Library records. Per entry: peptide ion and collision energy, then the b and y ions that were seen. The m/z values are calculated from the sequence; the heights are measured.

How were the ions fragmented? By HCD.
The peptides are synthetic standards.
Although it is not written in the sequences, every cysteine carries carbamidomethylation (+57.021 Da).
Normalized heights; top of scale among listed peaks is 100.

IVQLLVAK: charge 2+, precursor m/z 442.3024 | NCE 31
147.1128	13	y1
213.1598	36	b2
218.1499	41	y2
317.2183	39	y3
336.2262	1	y6 2+
341.2183	26	b3
385.7604	3	y7 2+
430.3024	29	y4
454.3024	26	b4
543.3865	40	y5
671.4450	100	y6
770.5134	49	y7

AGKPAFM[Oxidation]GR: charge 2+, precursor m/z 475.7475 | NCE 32
175.1190	4	y1
232.1404	2	y2
257.1608	5	b3
347.6707	20	y6 2+
354.2136	3	b4
379.1758	1	y3
411.7182	6	y7 2+
425.2507	1	b5
526.2442	6	y4
597.2814	12	y5
694.3341	100	y6

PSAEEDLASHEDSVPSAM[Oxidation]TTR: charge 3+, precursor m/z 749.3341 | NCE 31
175.1190	9	y1
185.0921	28	b2
256.1292	15	b3
276.1666	2	y2
377.2143	4	y3
385.1718	17	b4
390.1895	29	y7 2+
514.2144	4	b5
519.2303	6	b10 2+
524.2497	5	y4
583.7516	8	b11 2+
629.2413	12	b6
641.2651	20	b12 2+
673.8039	8	y12 2+
682.3188	8	y6
684.7811	27	b13 2+
717.3199	4	y13 2+
734.3154	5	b14 2+
742.3254	3	b7
752.8384	5	y14 2+
779.3716	100	y7
809.3805	8	y15 2+
866.8940	5	y16 2+
878.4400	6	y8
900.3945	6	b9
931.4153	11	y17 2+
965.4720	12	y9
995.9366	7	y18 2+
1031.4551	15	y19 2+
1037.4534	3	b10
1074.9711	22	y20 2+
1080.4990	12	y10
1209.5416	11	y11
1346.6005	3	y12
1368.5551	3	b13
1433.6326	4	y13
1467.6234	4	b14

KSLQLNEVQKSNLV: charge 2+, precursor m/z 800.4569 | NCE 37
118.0863	16	y1
216.1343	49	b2
231.1703	36	y2
329.2183	42	b3
407.2269	20	b7 2+
457.2769	35	b4
560.3402	85	y5
570.3610	65	b5
628.3539	28	b11 2+
684.4039	33	b6
685.3754	52	b12 2+
688.3988	26	y6
736.4094	13	y13 2+
787.4672	16	y7
813.4465	79	b7
912.5149	100	b8
1030.5527	14	y9
1040.5735	94	b9
1143.6368	14	y10
1168.6685	13	b10
1255.7004	12	b11

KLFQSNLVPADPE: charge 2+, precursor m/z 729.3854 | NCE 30
148.0604	2	y1
242.1863	1	b2
245.1132	100	y2
360.1401	18	y3
389.2547	1	b3
416.2398	1	b7 2+
431.1772	1	y4
465.7740	1	b8 2+
514.3004	1	b9 2+
517.3133	2	b4
528.2300	52	y5
604.3453	1	b5
627.2985	2	y6
718.3882	2	b6
831.4723	9	b7
930.5407	51	b8
1027.5935	1	b9
1098.6306	3	b10
1213.6576	14	b11

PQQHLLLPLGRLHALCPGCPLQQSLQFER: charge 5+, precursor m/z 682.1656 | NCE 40
175.1190	91	y1
226.1186	69	b2
246.1217	12	b4 2+
290.1479	3	y4 2+
302.6637	47	b5 2+
304.1616	19	y2
354.1772	51	b3
359.2057	44	b6 2+
415.7478	32	b7 2+
451.2299	51	y3
491.2361	61	b4
501.9684	27	b13 3+
525.6475	36	b14 3+
563.3422	17	b15 3+
579.2885	62	y4
604.3202	63	b5
616.6857	35	b16 3+
627.3775	8	b11 2+
668.0438	9	b18 3+
683.9195	7	b12 2+
692.3726	49	y5
717.4042	56	b6
752.4490	41	b13 2+
779.4046	100	y6
787.9675	49	b14 2+
830.4883	54	b7
844.5096	47	b15 2+
907.4632	85	y7
924.5249	36	b16 2+
1035.5217	59	y8
1081.5773	6	b19 2+
1245.6586	9	y10

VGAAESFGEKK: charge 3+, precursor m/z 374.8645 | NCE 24
147.1128	7	y1
157.0972	11	b2
228.1343	3	b3
275.2078	12	y2
348.1898	5	y6 2+
412.7111	4	y7 2+
448.2296	22	y8 2+
461.2718	13	y4
483.7482	20	y9 2+
512.2589	100	y10 2+
608.3402	9	y5
695.3723	23	y6
824.4149	16	y7
895.4520	13	y8

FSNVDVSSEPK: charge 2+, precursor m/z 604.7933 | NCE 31
147.1128	36	y1
235.1077	19	b2
244.1656	62	y2
349.1506	36	b3
547.2722	41	y5
646.3406	38	y6
761.3676	100	y7
860.4360	34	y8
974.4789	41	y9
1061.5110	23	y10

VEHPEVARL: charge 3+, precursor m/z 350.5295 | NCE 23
132.1019	1	y1
183.5922	1	b3 2+
229.1183	1	b2
288.2030	1	y2
296.6399	4	b5 2+
342.7056	43	y6 2+
359.2401	12	y3
366.1772	15	b3
411.2350	15	y7 2+
458.3085	19	y4
475.7563	69	y8 2+
587.3511	11	y5
592.2725	5	b5
684.4039	100	y6

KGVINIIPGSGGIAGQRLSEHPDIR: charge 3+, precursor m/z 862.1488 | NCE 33
175.1190	21	y1
186.1237	3	b2
285.1921	13	b3
288.2030	100	y2
398.2762	17	b4
500.2827	3	y4
512.3191	7	b5
625.4032	18	b6
637.3416	10	y5
738.4872	18	b7
803.4265	3	y15 2+
853.4163	5	y7
875.4532	6	y17 2+
923.9796	98	y18 2+
966.5003	3	y8
980.5216	35	y19 2+
1037.0636	10	y20 2+
1043.0818	2	b21 2+
1094.0851	25	y21 2+
1149.1217	10	b23 2+
1150.6271	13	y22 2+
1228.6720	4	y24 2+

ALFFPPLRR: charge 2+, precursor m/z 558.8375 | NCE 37
175.1190	92	y1
185.1284	63	b2
271.1821	10	y4 2+
319.7085	73	y5 2+
331.2201	3	y2
332.1969	47	b3
393.2427	24	y6 2+
466.7769	18	y7 2+
479.2653	4	b4
523.3189	14	y8 2+
541.3569	25	y4
638.4097	100	y5
785.4781	24	y6
932.5465	18	y7
942.5560	7	b8

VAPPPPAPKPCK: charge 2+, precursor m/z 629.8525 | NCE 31
147.1128	3	y1
171.1128	2	b2
268.1656	2	b3
307.1435	1	y2
365.2183	1	b4
399.2206	5	y7 2+
404.1962	13	y3
447.7469	42	y8 2+
496.2733	37	y9 2+
544.7997	100	y10 2+
580.3182	1	y11 2+
629.3439	17	y5
700.3810	1	y6
797.4338	10	y7
894.4866	28	y8
991.5394	16	y9
1088.5922	4	y10

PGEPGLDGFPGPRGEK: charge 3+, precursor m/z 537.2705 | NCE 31
147.1128	11	y1
155.0815	42	b2
284.1241	48	b3
322.1797	1	y6 2+
333.1768	1	y3
370.7061	64	y7 2+
381.1768	3	b4
438.1983	10	b5
444.2403	4	y8 2+
472.7511	10	y9 2+
530.2645	5	y10 2+
551.2824	11	b6
586.3307	6	y5
586.8066	3	y11 2+
615.3173	9	y12 2+
639.3173	1	b13 2+
643.3522	14	y6
663.8437	81	y13 2+
666.3093	7	b7
667.8280	1	b14 2+
723.3308	21	b8
728.3650	3	y14 2+
732.3493	1	b15 2+
740.4050	100	y7
756.8757	11	y15 2+
870.3992	5	b9
887.4734	3	y8
944.4948	10	y9
1059.5217	6	y10
1172.6058	1	y11
1229.6273	2	y12